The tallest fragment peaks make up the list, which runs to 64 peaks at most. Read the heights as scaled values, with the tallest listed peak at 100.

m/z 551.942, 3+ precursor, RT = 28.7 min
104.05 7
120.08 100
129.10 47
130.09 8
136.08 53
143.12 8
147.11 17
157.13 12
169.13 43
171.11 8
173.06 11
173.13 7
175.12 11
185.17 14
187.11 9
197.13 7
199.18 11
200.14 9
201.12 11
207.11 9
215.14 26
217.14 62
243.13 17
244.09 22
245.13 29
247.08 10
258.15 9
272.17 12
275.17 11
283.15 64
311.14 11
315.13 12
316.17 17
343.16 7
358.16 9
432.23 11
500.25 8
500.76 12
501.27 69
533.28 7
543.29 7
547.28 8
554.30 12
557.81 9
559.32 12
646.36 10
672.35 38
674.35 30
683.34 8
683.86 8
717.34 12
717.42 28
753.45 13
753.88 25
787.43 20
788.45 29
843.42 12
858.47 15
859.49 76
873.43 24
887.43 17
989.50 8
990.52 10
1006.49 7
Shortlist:
- FYNDLKGVTDPEQK (firm)
PTMs: none
Bonds covered: 8 of 13
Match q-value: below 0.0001
Residues whose order the peaks leave open: N3-D4, L5-K6, G7-V8, T9-D10, P11-E12
What each peak is: y1 at 147.11; y2 at 275.17; y4 at 501.27; y6 at 717.34; y8 at 873.43; y10 2+ at 557.81; y12 2+ at 672.35; y13 2+ at 753.88; b2 at 311.14; y1-H2O at 129.10; y1-NH3 at 130.09; y2-NH3 at 258.15; a2 at 283.15; int NDL at 343.16; immonium F at 120.08; immonium Y at 136.08

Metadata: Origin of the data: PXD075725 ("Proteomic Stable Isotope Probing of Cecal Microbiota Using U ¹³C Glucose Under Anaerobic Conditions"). Sample details: organism: mouse cecal microbiota; treatment: 100% U-13C glucose labelling; medium: deoxygenated M9 medium with 0.3 g/L sodium thioglycolate; setting: anaerobic incubation. The digest was prepared with trypsin. Acquired on Orbitrap Fusion Lumos with HCD.